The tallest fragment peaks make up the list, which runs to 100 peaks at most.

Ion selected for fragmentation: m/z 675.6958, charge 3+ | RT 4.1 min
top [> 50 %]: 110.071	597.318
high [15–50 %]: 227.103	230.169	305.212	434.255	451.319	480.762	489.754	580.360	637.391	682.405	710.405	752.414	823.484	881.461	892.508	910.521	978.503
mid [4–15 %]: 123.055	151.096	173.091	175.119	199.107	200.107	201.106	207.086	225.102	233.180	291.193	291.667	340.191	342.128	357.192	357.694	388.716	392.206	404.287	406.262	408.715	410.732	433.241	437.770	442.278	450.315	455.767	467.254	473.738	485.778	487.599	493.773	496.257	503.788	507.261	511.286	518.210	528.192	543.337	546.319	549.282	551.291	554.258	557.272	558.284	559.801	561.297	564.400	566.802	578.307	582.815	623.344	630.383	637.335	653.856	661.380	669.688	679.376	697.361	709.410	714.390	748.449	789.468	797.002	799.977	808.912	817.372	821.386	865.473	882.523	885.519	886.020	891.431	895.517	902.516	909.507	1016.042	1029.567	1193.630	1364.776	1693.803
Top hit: (+304.21)-EYILSHPEDGEK(+304.21)
Estimated probability: 99%
Other contenders: none
Monoisotopic mass: 2024.0712 Da
Error: -2.8 ppm
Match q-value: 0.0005
Protein: Dedicator of cytokinesis protein 4 (DOCK4, Q8N1I0)
Protein positions: 1528-1539
Taxon: Homo sapiens
Neutral mass: 2024.066 Da
Order taken from the database: none
Ion assignments: 451.319 -> y1, 580.360 -> y2, 637.391 -> y3, 752.414 -> y4, 881.461 -> y5, 978.503 -> y6, 489.754 -> y6++, 558.284 -> y7++, 434.255 -> b1, 597.318 -> b2, 710.405 -> b3, 823.484 -> b4, 910.521 -> b5, 637.335 -> b8++, 549.282 -> y7-H2O++, 892.508 -> b5-H2O, 1029.567 -> b6-H2O, 406.262 -> a1, 682.405 -> a3, 882.523 -> a5, 669.688 -> p-H2O+++, 199.107 -> int(PE-CO), 227.103 -> int(PE), 342.128 -> int(PED), 528.192 -> int(PEDGE), 110.071 -> immonium H, 305.212 -> tag ion

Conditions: Sample origin: Homo sapiens. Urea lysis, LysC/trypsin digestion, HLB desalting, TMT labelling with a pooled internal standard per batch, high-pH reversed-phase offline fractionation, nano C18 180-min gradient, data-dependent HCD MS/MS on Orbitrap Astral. The sample: run type: fraction series; material: spinal cord tissue; extract: high-pH reversed-phase peptide fraction; fraction: 60. Digest: trypsin. Run on Orbitrap Astral, fragmented with HCD.